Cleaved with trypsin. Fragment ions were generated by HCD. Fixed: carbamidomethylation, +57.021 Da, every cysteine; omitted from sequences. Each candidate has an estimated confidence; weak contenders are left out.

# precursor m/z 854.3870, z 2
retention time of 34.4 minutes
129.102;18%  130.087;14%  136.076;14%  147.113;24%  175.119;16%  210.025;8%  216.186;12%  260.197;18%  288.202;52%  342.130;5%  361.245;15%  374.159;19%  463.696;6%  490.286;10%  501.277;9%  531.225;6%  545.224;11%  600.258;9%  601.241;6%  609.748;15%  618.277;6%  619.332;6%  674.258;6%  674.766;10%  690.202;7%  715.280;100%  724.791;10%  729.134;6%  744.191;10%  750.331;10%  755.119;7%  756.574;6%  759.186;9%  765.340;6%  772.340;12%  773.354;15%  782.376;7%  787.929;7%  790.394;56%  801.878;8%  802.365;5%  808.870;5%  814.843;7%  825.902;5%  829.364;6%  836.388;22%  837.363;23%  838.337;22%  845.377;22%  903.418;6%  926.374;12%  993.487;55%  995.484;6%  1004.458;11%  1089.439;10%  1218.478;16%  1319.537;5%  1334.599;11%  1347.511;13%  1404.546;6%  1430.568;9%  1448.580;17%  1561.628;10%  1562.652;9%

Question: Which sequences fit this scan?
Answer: {"GCRPEDPNYEETIK": "secure, 99%"}

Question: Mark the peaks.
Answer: y1-H2O (129.102) | y1-NH3 (130.087) | imm Y (136.076) | y1 (147.113) | y2 (260.197) | int. PED (342.130) | y3 (361.245) | b3 (374.159) | b8^2+ (463.696) | y4 (490.286) | b9^2+ (545.224) | b5 (600.258) | b10-NH3^2+ (601.241) | b10^2+ (609.748) | y5 (619.332) | b11^2+ (674.258) | b11^2+ isotope (674.766) | b6 (715.280) | b12^2+ (724.791) | b13-H2O^2+ (772.340) | prec-H2O^2+ (845.377) | b8 (926.374) | y8 (993.487) | b9 (1089.439) | b10 (1218.478) | a11 (1319.537) | y11 (1334.599) | b11 (1347.511) | b12-H2O (1430.568) | b12 (1448.580) | b13 (1561.628)

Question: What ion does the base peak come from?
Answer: That peak, m/z 715.280, is b6: the first 6 residues (GCRPED), charge 1+.

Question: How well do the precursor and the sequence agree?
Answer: The error is +1.4 ppm relative to the theoretical m/z of 854.3858.

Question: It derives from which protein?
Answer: TNF receptor-associated factor 6 (Traf6, P70196), residues 295 to 308.